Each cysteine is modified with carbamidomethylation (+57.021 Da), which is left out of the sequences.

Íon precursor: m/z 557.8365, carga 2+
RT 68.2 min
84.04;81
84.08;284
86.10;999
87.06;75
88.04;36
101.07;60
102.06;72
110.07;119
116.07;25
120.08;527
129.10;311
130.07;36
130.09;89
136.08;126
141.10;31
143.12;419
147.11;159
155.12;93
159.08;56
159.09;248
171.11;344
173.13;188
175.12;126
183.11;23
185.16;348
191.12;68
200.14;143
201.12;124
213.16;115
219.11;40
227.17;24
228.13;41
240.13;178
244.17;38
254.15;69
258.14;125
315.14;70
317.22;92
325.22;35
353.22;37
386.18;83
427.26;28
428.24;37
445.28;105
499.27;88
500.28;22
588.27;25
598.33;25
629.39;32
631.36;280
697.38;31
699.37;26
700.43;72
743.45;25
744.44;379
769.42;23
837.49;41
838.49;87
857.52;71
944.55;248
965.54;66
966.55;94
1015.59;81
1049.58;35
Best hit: VASILWQAVK, very strong, 99%
Mods: none
Elemental formula: C53H87N13O13
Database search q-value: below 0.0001
Protein's organism: Streptococcus mutans
Precursor neutral mass: 1113.658 Da
Stretches of unproven order: A8-V9
Fragment assignments:
84.04 imm. Q-NH3
84.08 imm. K-NH3
86.10 imm. L/I
101.07 imm. Q
129.10 y1-H2O
130.09 y1-NH3
143.12 a2
147.11 y1
159.08 AS internal
159.09 imm. W
171.11 b2
173.13 SI-CO internal
183.11 SI-H2O internal
201.12 SI internal
227.17 IL internal
240.13 b3-H2O
258.14 b3
315.14 WQ internal
317.22 y3
353.22 b4-H2O
386.18 WQA internal
427.26 y4-H2O
445.28 y4
499.27 LWQA internal
631.36 y5
744.44 y6
857.52 y7
944.55 y8
1015.59 y9

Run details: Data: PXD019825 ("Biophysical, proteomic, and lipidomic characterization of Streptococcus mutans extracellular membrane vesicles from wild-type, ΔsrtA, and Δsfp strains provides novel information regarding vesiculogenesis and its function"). The sample was sourced from Streptococcus mutans serotype C. Experimental condition: material: cytoplasmic membrane; medium: Terleckyj defined medium; genotype: srtA deletion. The proteins were cleaved with trypsin. Source instrument: Q Exactive HF.